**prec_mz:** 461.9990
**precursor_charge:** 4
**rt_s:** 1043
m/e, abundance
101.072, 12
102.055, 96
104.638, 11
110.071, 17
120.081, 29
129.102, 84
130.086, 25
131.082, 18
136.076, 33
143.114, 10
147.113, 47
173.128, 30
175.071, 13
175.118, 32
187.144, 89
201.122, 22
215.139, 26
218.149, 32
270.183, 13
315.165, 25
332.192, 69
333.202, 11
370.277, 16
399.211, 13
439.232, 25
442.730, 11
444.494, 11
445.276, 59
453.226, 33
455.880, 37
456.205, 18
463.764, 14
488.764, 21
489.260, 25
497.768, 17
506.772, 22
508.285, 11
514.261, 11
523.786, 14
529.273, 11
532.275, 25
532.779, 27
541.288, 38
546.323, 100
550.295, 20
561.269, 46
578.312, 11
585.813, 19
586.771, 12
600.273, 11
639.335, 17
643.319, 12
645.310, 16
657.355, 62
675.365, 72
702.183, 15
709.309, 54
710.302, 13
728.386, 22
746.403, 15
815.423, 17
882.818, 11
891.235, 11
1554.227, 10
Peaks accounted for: y1 +K (147.113), y2 +A (218.149), y3 +N (332.192), y4 +L (445.276), y5 +T (546.323), y6 +E (675.365), y7 +A (746.403), b2^2 +KK (129.102), b3 +L (370.277), b10^2 (506.772), b12^2 +SA (585.813), y1-NH3 (130.086), y2-NH3 (201.122), y3-NH3 (315.165), y6-H2O (657.355), y7-H2O (728.386), y8-H2O (815.423), b10-H2O^2 (497.768), b11-H2O^2 (541.288), int(SS) (175.071), int(TL-CO) (187.144), int(TL) (215.139), Imm-E (102.055)
Possible sequences:
* KKLPAENGSSSAETLNAK - 99%
Formula: C77H133N23O29 | Bond coverage: 10 of 17 | Measured neutral mass: 1843.967 Da | Stretches of unproven order: P4-S10

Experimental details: Source organism: Homo sapiens. The peptides result from digestion with trypsin. MS/MS fragmentation: HCD.